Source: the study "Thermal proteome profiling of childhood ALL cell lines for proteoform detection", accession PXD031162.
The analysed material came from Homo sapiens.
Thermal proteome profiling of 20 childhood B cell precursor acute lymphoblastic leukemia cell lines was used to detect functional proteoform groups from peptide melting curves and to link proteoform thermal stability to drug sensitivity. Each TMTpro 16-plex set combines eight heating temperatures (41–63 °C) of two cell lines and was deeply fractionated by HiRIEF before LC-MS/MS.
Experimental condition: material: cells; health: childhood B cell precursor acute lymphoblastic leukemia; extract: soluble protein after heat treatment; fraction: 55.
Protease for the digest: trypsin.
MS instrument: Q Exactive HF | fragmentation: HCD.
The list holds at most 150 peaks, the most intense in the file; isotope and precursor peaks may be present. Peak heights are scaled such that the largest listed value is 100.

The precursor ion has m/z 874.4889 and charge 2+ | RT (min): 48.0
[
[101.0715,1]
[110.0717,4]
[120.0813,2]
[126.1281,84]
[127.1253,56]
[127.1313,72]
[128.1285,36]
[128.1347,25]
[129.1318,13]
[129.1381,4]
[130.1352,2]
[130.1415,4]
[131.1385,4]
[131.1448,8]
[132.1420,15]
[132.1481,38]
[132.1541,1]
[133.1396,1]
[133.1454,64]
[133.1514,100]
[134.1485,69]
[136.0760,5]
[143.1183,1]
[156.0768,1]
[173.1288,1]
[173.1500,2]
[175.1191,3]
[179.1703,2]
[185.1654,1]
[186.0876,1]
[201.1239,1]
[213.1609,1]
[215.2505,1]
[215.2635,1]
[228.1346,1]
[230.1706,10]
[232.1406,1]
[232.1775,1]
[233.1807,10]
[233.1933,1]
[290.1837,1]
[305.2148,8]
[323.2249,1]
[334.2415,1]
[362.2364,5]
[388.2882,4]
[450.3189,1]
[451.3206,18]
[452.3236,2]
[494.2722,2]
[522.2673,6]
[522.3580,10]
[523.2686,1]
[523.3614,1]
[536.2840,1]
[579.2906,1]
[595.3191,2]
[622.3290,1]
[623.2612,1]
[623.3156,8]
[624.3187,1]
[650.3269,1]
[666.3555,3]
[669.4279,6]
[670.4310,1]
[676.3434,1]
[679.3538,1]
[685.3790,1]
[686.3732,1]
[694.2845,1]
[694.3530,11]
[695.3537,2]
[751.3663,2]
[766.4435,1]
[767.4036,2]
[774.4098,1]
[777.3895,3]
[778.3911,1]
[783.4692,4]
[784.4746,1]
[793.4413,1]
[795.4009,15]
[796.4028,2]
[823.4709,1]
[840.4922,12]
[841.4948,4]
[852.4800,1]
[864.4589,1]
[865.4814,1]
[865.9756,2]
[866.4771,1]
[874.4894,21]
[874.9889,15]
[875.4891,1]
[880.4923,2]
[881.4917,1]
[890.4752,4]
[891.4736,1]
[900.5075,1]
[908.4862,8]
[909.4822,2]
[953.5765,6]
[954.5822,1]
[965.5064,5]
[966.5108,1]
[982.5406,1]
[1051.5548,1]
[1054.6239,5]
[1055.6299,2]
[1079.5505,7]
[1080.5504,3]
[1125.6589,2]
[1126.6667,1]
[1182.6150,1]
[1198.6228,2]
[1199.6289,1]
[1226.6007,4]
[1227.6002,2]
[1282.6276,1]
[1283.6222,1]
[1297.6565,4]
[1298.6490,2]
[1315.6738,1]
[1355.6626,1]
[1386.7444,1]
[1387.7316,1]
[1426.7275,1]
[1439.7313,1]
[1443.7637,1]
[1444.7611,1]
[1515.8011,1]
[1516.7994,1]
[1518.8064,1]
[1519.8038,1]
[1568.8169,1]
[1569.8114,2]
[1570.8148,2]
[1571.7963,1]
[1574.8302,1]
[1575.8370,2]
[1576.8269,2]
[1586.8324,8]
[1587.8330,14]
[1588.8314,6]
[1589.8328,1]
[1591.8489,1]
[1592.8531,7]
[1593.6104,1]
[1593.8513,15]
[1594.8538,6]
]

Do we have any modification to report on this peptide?
Yes. Present: a TMTpro tag on the N-terminus, carbamidomethylation on C2 and a TMTpro tag on K11.

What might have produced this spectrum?
- (tmtpro)-GC(cam)TATLGNFAK(tmtpro) | 99%

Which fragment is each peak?
120.0813 immonium F, 126.1281 reporter ion, 127.1253 reporter ion, 127.1313 reporter ion, 128.1285 reporter ion, 128.1347 reporter ion, 129.1318 reporter ion, 129.1381 reporter ion, 130.1352 reporter ion, 130.1415 reporter ion, 131.1385 reporter ion, 131.1448 reporter ion, 132.1420 reporter ion, 132.1481 reporter ion, 132.1541 reporter ion, 133.1396 reporter ion, 133.1454 reporter ion, 133.1514 reporter ion, 134.1485 reporter ion, 305.2148 cleaved tag, 334.2415 a1+, 362.2364 b1+, 451.3206 y1+, 452.3236 y1+ isotope, 494.2722 a2+, 522.2673 b2+, 522.3580 y2+, 523.2686 b2+ isotope, 523.3614 y2+ isotope, 595.3191 a3+, 623.3156 b3+, 624.3187 b3+ isotope, 666.3555 a4+, 669.4279 y3+, 670.4310 y3+ isotope, 676.3434 b4-H2O+, 694.3530 b4+, 695.3537 b4+ isotope, 766.4435 y4-NH3+, 767.4036 a5+, 777.3895 b5-H2O+, 778.3911 b5-H2O+ isotope, 783.4692 y4+, 784.4746 y4+ isotope, 795.4009 b5+, 796.4028 b5+ isotope, 823.4709 y5-NH3+, 840.4922 y5+, 841.4948 y5+ isotope, 865.4814 parent-H2O++, 865.9756 parent-NH3++, 866.4771 parent-NH3++ isotope, 874.4894 parent++, 874.9889 parent++ isotope, 875.4891 parent++ 2nd isotope, 880.4923 a6+, 881.4917 a6+ isotope, 890.4752 b6-H2O+, 891.4736 b6-H2O+ isotope, 908.4862 b6+, 909.4822 b6+ isotope, 953.5765 y6+, 954.5822 y6+ isotope, 965.5064 b7+, 966.5108 b7+ isotope, 1051.5548 a8+, 1054.6239 y7+, 1055.6299 y7+ isotope, 1079.5505 b8+, 1080.5504 b8+ isotope, 1125.6589 y8+, 1126.6667 y8+ isotope, 1297.6565 b10+, 1298.6490 b10+ isotope, 1386.7444 y10+

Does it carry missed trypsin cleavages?
There are none.

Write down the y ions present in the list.
y1, y2, y3, y4, y5, y6, y7, y8 and y10.

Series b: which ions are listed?
b1, b2, b3, b4, b5, b6, b7, b8 and b10.